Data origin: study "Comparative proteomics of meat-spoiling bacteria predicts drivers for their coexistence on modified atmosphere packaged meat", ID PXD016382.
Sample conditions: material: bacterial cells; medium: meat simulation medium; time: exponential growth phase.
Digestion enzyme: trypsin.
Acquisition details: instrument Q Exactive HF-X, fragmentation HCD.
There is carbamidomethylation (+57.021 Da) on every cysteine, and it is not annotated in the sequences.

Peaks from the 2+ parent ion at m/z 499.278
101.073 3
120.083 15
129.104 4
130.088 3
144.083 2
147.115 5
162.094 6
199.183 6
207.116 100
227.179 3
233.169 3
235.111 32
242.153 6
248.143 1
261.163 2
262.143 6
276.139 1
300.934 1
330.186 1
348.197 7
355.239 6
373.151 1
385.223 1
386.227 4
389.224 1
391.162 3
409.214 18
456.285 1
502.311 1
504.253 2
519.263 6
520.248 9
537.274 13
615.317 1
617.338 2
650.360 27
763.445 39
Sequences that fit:
- SFLLQFDK [99%]
Mods: none; Elemental formula: C48H72N10O13; Matched intensity: 94%; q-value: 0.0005
Ions assigned:
| m/z | ion |
|---|---|
| 147.115 | y1 |
| 262.143 | y2 |
| 409.214 | y3 |
| 537.274 | y4 |
| 650.360 | y5 |
| 763.445 | y6 |
| 235.111 | b2 |
| 348.197 | b3 |
| 129.104 | y1-H2O |
| 130.088 | y1-NH3 |
| 519.263 | y4-H2O |
| 520.248 | y4-NH3 |
| 330.186 | b3-H2O |
| 207.116 | a2 |
| 199.183 | int LL-CO |
| 227.179 | int LL |
| 233.169 | int FL-CO |
| 242.153 | int LQ |
| 248.143 | int QF-CO |
| 261.163 | int FL |
| 276.139 | int QF |
| 355.239 | int LLQ |
| 389.224 | int LQF |
| 502.311 | int FLLQ |
| 504.253 | int LQFD |
| 101.073 | immonium Q |
| 120.083 | immonium F |